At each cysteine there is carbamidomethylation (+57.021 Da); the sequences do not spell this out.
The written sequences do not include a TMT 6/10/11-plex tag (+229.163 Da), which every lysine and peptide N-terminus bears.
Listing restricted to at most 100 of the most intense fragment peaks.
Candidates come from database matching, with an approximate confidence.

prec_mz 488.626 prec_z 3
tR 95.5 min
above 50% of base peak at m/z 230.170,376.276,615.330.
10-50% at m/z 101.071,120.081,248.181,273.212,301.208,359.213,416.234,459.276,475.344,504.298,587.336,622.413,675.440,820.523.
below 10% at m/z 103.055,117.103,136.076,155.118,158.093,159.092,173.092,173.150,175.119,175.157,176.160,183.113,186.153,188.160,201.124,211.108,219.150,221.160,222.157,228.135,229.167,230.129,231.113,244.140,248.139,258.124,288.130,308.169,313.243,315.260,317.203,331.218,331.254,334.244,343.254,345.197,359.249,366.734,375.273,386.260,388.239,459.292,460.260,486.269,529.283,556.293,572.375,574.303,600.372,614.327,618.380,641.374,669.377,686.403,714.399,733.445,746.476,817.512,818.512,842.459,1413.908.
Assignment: EGAQVQFVK [99%]
Modifications: only the fixed ones | Formula: C61[13C]8H112N14[15N]2O18 | Calculated monoisotopic mass: 1462.8550 Da | Explained intensity: 61% | Backbone bonds with an ion: 7 of 8 | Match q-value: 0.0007 | Observed mass: 1462.856 Da | Order taken from the database: A3-Q4
Identified fragments:
- 376.276: y(1)
- 475.344: y(2)
- 622.413: y(3)
- 359.213: b(1)
- 416.234: b(2)
- 615.330: b(4)
- 714.399: b(5)
- 842.459: b(6)
- 359.249: y(1)-NH3
- 733.445: y(4)-NH3
- 331.218: a(1)
- 388.239: a(2)
- 459.276: a(3)
- 587.336: a(4)
- 686.403: a(5)
- 228.135: QV internal
- 101.071: immonium Q
- 120.081: immonium F
- 230.170: whole tag

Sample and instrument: The analysed material came from Emiliania huxleyi. Proteins were digested with trypsin. MS instrument: Q Exactive HF | fragmentation: HCD.